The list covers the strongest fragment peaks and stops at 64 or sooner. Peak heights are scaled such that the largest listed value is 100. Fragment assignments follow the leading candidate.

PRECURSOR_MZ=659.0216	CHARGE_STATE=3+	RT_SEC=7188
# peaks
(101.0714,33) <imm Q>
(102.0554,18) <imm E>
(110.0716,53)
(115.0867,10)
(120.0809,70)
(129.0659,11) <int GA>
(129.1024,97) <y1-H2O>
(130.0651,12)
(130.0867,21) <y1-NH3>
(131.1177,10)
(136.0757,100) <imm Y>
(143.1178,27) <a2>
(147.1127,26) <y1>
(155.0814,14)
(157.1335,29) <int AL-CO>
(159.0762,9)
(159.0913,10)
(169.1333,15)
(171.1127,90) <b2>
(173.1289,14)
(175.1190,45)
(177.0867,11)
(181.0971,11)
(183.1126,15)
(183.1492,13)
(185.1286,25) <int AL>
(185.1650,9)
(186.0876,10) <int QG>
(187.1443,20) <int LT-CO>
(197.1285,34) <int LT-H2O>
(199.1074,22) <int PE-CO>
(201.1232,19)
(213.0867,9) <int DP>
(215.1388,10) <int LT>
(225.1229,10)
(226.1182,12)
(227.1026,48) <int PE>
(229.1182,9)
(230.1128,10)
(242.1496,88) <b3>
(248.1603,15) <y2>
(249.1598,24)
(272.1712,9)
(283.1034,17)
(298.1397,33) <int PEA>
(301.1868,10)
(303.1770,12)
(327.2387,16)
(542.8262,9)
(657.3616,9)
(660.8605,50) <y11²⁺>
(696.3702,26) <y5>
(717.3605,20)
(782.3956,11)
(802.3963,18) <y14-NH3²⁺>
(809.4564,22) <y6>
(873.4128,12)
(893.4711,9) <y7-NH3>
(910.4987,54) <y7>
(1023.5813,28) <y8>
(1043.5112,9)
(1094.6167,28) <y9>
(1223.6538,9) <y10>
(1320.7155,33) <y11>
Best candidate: LGALQGDPEALTLYRETK (0.99)
Mods: none | Elemental formula: C87H143N23O29 | Precursor mass error: +0.4 ppm | Bonds covered: 11 of 17 | Protein match: Vacuolar protein sorting-associated protein 18 homolog (VPS18, Q9P253) | Protein's organism: Homo sapiens | Stretches of unproven order: L1-G2, L4-D7, Y14-E16

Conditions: Biological source: Homo sapiens. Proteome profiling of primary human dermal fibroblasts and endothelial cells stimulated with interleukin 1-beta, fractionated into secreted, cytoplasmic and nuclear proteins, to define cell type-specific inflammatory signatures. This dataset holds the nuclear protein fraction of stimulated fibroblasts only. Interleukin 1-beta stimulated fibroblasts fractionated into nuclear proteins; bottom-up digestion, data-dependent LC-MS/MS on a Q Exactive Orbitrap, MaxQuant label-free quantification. Sample details: material: fibroblast cells; treatment: interleukin 1-beta; extract: nuclear protein fraction; method: data-dependent LC-MS/MS, Q Exactive, label-free. Proteins were subjected to digestion with trypsin. The technique used to fragment the peptides was HCD.